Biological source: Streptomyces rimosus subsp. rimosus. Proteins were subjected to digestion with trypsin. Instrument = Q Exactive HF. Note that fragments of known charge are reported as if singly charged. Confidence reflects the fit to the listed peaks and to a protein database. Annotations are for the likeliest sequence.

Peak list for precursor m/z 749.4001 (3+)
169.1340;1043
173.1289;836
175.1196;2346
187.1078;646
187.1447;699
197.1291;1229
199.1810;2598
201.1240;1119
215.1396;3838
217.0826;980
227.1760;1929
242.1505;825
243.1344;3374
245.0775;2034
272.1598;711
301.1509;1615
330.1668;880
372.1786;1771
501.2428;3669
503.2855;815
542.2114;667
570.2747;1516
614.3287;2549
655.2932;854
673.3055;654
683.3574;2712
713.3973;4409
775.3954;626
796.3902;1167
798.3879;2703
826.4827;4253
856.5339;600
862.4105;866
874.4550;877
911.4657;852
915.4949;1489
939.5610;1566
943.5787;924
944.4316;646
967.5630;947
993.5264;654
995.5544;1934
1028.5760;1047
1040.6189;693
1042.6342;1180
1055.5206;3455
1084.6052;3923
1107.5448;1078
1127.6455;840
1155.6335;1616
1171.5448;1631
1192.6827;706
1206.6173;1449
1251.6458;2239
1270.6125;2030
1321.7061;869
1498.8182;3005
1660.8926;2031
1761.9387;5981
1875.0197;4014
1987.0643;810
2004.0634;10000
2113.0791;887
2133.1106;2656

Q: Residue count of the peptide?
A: The peptide has 20 residues.

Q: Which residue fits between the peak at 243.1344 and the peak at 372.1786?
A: The spacing comes out at 129.0442. That corresponds to glutamate (E), residue mass 129.0426.

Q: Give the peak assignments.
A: 2004.0634 -> y18, 1761.9387 -> y16, 1875.0197 -> y17, 215.1396 -> a2, 1055.5206 -> y9, 243.1344 -> b2, 683.3574 -> y5, 798.3879 -> y6, 2133.1106 -> y19, 175.1196 -> y1, 1251.6458 -> y11, 1660.8926 -> y15, 995.5544 -> b9, 372.1786 -> b3, 570.2747 -> y4, 197.1291 -> PV internal, 201.1240 -> SL internal, 169.1340 -> PV-28 internal, 967.5630 -> a9, 330.1668 -> DIT internal, 911.4657 -> y7, 173.1289 -> SL-28 internal, 272.1598 -> ITG internal, 993.5264 -> y18-18^2+

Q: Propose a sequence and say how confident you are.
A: LEEITGRPVPVGSLDITMYR (prob. 0.99)